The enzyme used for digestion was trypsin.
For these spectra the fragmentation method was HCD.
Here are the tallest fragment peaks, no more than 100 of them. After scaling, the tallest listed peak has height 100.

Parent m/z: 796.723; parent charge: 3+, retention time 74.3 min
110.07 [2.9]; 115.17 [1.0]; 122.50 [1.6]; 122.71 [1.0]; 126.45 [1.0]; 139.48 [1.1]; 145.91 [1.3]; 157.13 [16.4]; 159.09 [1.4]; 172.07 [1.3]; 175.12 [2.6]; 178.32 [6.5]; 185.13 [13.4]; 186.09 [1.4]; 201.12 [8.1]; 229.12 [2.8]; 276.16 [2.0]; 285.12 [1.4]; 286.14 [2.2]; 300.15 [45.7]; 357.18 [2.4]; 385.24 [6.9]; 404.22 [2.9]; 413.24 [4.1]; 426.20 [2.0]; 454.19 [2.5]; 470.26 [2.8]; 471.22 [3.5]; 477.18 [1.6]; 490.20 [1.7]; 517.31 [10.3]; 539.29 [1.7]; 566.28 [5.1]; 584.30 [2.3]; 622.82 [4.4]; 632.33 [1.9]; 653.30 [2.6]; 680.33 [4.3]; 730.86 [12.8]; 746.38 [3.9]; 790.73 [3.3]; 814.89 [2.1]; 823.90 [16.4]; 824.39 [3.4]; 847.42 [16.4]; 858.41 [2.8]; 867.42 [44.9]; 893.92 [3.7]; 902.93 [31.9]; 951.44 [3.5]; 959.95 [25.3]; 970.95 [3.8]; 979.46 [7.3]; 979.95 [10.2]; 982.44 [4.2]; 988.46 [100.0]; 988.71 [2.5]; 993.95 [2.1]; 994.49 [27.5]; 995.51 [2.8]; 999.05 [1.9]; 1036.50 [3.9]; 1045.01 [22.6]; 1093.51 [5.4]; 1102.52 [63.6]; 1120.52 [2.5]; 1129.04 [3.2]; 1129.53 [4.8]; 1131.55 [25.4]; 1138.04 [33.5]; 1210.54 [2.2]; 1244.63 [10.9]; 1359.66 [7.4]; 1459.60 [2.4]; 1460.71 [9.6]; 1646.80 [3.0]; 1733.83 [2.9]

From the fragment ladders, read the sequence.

The precursor at m/z 796.723 with charge 3+ has a neutral mass of 2387.147 Da.

Here is the y series, read from the C-terminus and starting from water plus a proton (19.018):
y1 175.12: +156.10 = R
y2 276.16: +101.04 = T
y3 404.22: +128.06 = Q
y4 517.31: +113.09 = L/I
y5 632.33: +115.02 = D
y6 746.38: +114.05 = N
y7 847.42: +101.04 = T
y8 994.49: +147.07 = F
y9 1131.55: +137.06 = H
y10 1244.63: +113.08 = L/I
y11 1359.66: +115.03 = D
y12 1460.71: +101.05 = T
y13 1646.80: +186.09 = W
y14 1733.83: +87.03 = S
Last y -> MH+ (whole peptide): 654.32 = a gap of unknown composition

b ladder, read from the N-terminal end, beginning with a proton (1.007):
b2 185.13: +184.12 = maybe A + L/I; order not shown
b3 300.15: +115.02 = D
b4 413.24: +113.09 = L/I
b5 470.26: +57.02 = G
b6 584.30: +114.04 = N

Joining the ladders at b 584.30 and y 1733.83: 71.03 = A

That gives (184.12 Da)DLGNASWTDLHFTNDLQTR; these steps do not settle the rest. Mass does not tell L from I, so L stands for either.

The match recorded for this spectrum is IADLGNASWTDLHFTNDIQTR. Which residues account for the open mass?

IA weighs 184.121, for the gap of 184.12.
The whole peptide comes to 2387.151 Da, against 2387.147 measured.

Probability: 0.99
Fragment ions: 110.07: imm. H | 157.13: a2 | 159.09: imm. W | 172.07: int GN | 175.12: y1 | 185.13: b2 | 186.09: int NA | 201.12: int DL-CO | 229.12: int DL | 276.16: y2 | 286.14: int DLG | 300.15: b3 | 357.18: int DIQ | 385.24: a4 | 404.22: y3 | 413.24: b4 | 470.26: b5 | 471.22: int NDIQ | 517.31: y4 | 566.28: y9^2 | 584.30: b6 | 622.82: y10^2 | 632.33: y5 | 680.33: y11^2 | 730.86: y12^2 | 746.38: y6 | 814.89: y13-H2O^2 | 823.90: y13^2 | 847.42: y7 | 858.41: y14-H2O^2 | 867.42: y14^2 | 893.92: y15-H2O^2 | 902.93: y15^2 | 951.44: y16-NH3^2 | 959.95: y16^2 | 979.46: y17-H2O^2 | 979.95: y17-NH3^2 | 988.46: y17^2 | 994.49: y8 | 1036.50: y18-NH3^2 | 1045.01: y18^2 | 1093.51: y19-H2O^2 | 1102.52: y19^2 | 1129.04: y20-H2O^2 | 1129.53: y20-NH3^2 | 1131.55: y9 | 1138.04: y20^2 | 1244.63: y10 | 1359.66: y11 | 1460.71: y12 | 1646.80: y13 | 1733.83: y14